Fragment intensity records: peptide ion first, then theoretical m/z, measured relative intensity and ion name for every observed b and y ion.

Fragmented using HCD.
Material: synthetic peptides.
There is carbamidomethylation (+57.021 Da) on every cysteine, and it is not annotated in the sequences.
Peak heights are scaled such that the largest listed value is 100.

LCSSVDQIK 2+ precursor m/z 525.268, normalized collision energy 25
{147.11, 3.0} [y1]
{260.20, 1.0} [y2]
{274.12, 38.0} [b2]
{361.15, 4.0} [b3]
{388.26, 2.0} [y3]
{468.73, 29.0} [y8²⁺]
{503.28, 6.0} [y4]
{602.35, 4.0} [y5]
{689.38, 13.0} [y6]
{776.41, 100.0} [y7]
{790.34, 2.0} [b7]
{936.45, 17.0} [y8]

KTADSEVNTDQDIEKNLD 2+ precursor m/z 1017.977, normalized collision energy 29
{230.15, 13.5} [b2]
{247.13, 2.7} [y2]
{301.19, 5.4} [b3]
{361.17, 8.1} [y3]
{416.21, 59.5} [b4]
{489.27, 62.2} [y4]
{503.25, 8.1} [b5]
{618.31, 43.2} [y5]
{632.29, 27.0} [b6]
{652.78, 10.8} [b12²⁺]
{731.36, 67.6} [b7]
{773.85, 5.4} [b14²⁺]
{837.89, 10.8} [b15²⁺]
{845.40, 21.6} [b8]
{846.42, 18.9} [y7]
{894.92, 89.2} [b16²⁺]
{946.45, 16.2} [b9]
{951.46, 100.0} [b17²⁺]
{953.93, 2.7} [y17²⁺]
{974.48, 16.2} [y8]
{1061.47, 40.6} [b10]
{1089.51, 10.8} [y9]
{1189.53, 10.8} [b11]
{1190.55, 13.5} [y10]
{1304.60, 45.9} [y11]
{1403.66, 8.1} [y12]
{1417.64, 16.2} [b13]
{1546.69, 10.8} [b14]

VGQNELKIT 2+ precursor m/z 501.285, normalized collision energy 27
{120.07, 88.0} [y1]
{157.10, 21.0} [b2]
{233.15, 39.0} [y2]
{285.16, 22.0} [b3]
{361.24, 41.0} [y3]
{385.21, 10.0} [b7²⁺]
{399.20, 19.0} [b4]
{423.24, 31.0} [y7²⁺]
{441.76, 13.0} [b8²⁺]
{451.75, 7.0} [y8²⁺]
{474.33, 27.0} [y4]
{528.24, 14.0} [b5]
{603.37, 17.0} [y5]
{641.33, 46.0} [b6]
{717.41, 55.0} [y6]
{769.42, 71.0} [b7]
{845.47, 18.0} [y7]
{882.50, 48.0} [b8]
{902.49, 100.0} [y8]

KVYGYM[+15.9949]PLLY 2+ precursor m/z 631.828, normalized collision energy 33
{182.08, 30.0} [y1]
{228.17, 3.0} [b2]
{295.17, 19.0} [y2]
{306.16, 2.0} [b5²⁺]
{379.68, 64.0} [b6²⁺]
{391.23, 3.0} [b3]
{428.21, 6.0} [b7²⁺]
{448.26, 1.0} [b4]
{484.75, 1.0} [b8²⁺]
{505.30, 6.0} [y4]
{611.32, 38.0} [b5]
{758.35, 100.0} [b6]
{855.41, 3.0} [b7]
{968.49, 27.0} [b8]
{1081.58, 9.0} [b9]

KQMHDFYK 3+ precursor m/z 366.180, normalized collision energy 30
{147.11, 100.0} [y1]
{263.13, 10.7} [b4²⁺]
{310.18, 80.3} [y2]
{320.65, 44.6} [b5²⁺]
{355.17, 44.6} [y5²⁺]
{388.20, 8.9} [b3]
{394.18, 10.7} [b6²⁺]
{420.69, 14.3} [y6²⁺]
{457.24, 51.8} [y3]
{475.71, 41.1} [b7²⁺]
{484.72, 3.6} [y7²⁺]
{525.26, 3.6} [b4]
{572.27, 62.5} [y4]
{640.29, 19.6} [b5]
{709.33, 41.1} [y5]
{787.36, 3.6} [b6]
{840.37, 8.9} [y6]

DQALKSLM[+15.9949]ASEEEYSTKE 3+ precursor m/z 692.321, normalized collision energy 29
{148.06, 39.0} [y1]
{244.09, 100.0} [b2]
{276.16, 32.0} [y2]
{315.13, 42.0} [b3]
{377.20, 13.0} [y3]
{428.21, 13.0} [b4]
{452.23, 12.0} [b8²⁺]
{464.24, 34.0} [y4]
{487.75, 4.0} [b9²⁺]
{531.27, 4.0} [b10²⁺]
{627.30, 38.0} [y5]
{643.34, 7.0} [b6]
{756.34, 16.0} [y6]
{824.37, 18.0} [y14²⁺]
{880.92, 25.0} [y15²⁺]
{885.38, 33.0} [y7]
{903.46, 13.0} [b8]
{916.44, 60.0} [y16²⁺]
{974.50, 6.0} [b9]
{1014.43, 25.0} [y8]
{1101.46, 18.0} [y9]
{1172.50, 11.0} [y10]
{1519.65, 5.0} [y13]

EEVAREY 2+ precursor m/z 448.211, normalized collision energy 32
{182.08, 34.0} [y1]
{259.09, 9.0} [b2]
{319.17, 2.0} [y5²⁺]
{467.22, 25.0} [y3]
{538.26, 100.0} [y4]
{585.30, 1.0} [b5]
{637.33, 67.0} [y5]
{766.37, 6.0} [y6]

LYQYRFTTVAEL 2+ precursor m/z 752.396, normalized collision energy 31
{132.10, 19.5} [y1]
{261.14, 20.8} [y2]
{277.15, 23.4} [b2]
{332.18, 18.2} [y3]
{405.21, 15.6} [b3]
{486.75, 3.9} [b7²⁺]
{532.30, 5.2} [y5]
{537.27, 16.9} [b8²⁺]
{586.81, 9.1} [b9²⁺]
{622.33, 6.5} [b10²⁺]
{724.38, 20.8} [b5]
{871.45, 7.8} [b6]
{972.49, 23.4} [b7]
{1073.54, 67.5} [b8]
{1099.58, 26.0} [y9]
{1172.61, 88.3} [b9]
{1227.64, 23.4} [y10]
{1243.65, 100.0} [b10]
{1372.69, 24.7} [b11]

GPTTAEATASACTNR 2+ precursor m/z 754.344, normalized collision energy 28
{155.08, 12.0} [b2]
{175.12, 4.0} [y1]
{256.13, 22.0} [b3]
{289.16, 4.0} [y2]
{357.18, 12.0} [b4]
{390.21, 8.0} [y3]
{428.21, 16.0} [b5]
{476.22, 3.0} [y9²⁺]
{550.24, 19.0} [y4]
{557.26, 18.0} [b6]
{621.28, 23.0} [y5]
{626.78, 3.0} [y12²⁺]
{628.29, 16.0} [b7]
{708.31, 64.0} [y6]
{725.83, 5.0} [y14²⁺]
{729.34, 10.0} [b8]
{779.35, 65.0} [y7]
{800.38, 8.0} [b9]
{880.39, 100.0} [y8]
{887.41, 4.0} [b10]
{951.43, 96.0} [y9]
{958.45, 2.0} [b11]
{1080.47, 94.0} [y10]
{1151.51, 47.0} [y11]
{1252.56, 23.0} [y12]
{1353.61, 10.0} [y13]

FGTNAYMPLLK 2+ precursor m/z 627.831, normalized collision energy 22
{147.11, 15.0} [y1]
{205.10, 14.0} [b2]
{260.20, 8.0} [y2]
{306.14, 16.0} [b3]
{373.28, 2.0} [y3]
{420.19, 9.0} [b4]
{470.33, 48.0} [y4]
{475.26, 4.0} [y8²⁺]
{491.22, 24.0} [b5]
{525.79, 25.0} [y9²⁺]
{554.30, 3.0} [y10²⁺]
{601.37, 37.0} [y5]
{654.29, 6.0} [b6]
{764.44, 100.0} [y6]
{785.33, 9.0} [b7]
{835.47, 40.0} [y7]
{949.52, 31.0} [y8]
{995.47, 3.0} [b9]
{1050.57, 10.0} [y9]
{1107.59, 13.0} [y10]
{1108.55, 10.0} [b10]